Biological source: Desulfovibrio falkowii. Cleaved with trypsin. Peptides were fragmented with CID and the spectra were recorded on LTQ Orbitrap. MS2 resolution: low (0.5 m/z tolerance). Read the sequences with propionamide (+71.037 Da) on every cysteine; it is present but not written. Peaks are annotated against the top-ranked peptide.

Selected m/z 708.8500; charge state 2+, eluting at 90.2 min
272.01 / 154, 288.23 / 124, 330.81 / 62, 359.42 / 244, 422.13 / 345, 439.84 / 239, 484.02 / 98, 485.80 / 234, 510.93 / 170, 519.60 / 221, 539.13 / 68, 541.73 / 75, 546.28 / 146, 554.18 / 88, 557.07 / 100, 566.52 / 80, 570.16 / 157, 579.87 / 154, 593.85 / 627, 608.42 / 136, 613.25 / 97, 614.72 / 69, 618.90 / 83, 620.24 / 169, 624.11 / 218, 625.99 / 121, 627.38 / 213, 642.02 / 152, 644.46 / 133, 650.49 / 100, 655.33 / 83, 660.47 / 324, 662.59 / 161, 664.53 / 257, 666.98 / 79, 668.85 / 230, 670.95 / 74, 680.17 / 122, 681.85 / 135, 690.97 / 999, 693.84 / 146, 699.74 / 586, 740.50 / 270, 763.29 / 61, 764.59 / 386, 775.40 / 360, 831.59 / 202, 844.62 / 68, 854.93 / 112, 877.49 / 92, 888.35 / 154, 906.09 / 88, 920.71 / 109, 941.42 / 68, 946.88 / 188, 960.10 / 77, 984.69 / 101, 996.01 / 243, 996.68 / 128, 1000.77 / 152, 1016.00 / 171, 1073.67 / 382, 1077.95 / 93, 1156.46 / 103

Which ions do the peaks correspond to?
y4 (546.28) | y5 +N (660.47) | y6 +D (775.40) | y7 +L (888.35) | y10 +GGA (1073.67) | y11^2 +I (593.85) | y12^2 +T (644.46) | b10 (984.69) | y8-H2O (941.42) | precursor-H2O^2 (699.74)

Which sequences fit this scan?
ETIGGALDNLEER
ID confidence: 99%

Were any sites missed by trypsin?
Zero.

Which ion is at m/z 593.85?
The m/z 593.85 peak is y11^2, meaning the last 11 residues (IGGALDNLEER), charge 2+.

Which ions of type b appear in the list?
b10.